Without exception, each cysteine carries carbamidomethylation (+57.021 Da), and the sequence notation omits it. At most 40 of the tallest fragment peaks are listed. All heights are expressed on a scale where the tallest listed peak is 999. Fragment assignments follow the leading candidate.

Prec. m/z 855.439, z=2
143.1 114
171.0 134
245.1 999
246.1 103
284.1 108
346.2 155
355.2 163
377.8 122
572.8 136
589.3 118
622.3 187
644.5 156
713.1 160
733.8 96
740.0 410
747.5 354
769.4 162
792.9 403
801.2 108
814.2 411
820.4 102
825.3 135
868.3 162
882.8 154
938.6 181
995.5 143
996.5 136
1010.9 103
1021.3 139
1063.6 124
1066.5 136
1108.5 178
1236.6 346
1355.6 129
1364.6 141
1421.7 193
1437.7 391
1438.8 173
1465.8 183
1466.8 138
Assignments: 245.1 y2, 346.2 y3, 1355.6 y11, 820.4 y14(2+), 171.0 b2, 284.1 b3, 355.2 b4, 769.4 b7, 995.5 b9, 1108.5 b10, 1236.6 b11, 1364.6 b12, 1465.8 b13, 143.1 a2, 1437.7 a13, 1466.8 b13 iso1
Putative peptide: AVLAEERPELQQTPE 0.99
Monoisotopic mass: 1708.8632 Da
Bonds covered: 10 of 14
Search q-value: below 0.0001
Organism: Trichodesmium erythraeum
Residues whose order the peaks leave open: E5-R7, P8-E9, P14-E15

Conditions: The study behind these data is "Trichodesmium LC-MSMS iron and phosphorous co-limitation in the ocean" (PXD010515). The sample was sourced from Trichodesmium erythraeum IMS101. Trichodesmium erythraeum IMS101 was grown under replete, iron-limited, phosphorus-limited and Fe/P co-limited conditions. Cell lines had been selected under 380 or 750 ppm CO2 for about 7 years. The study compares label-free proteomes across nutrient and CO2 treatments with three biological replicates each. Sample conditions: strain: IMS101. The protease here was trypsin. Tandem mass spectra were obtained on Orbitrap Fusion. MS2 resolution: low (0.5 m/z tolerance).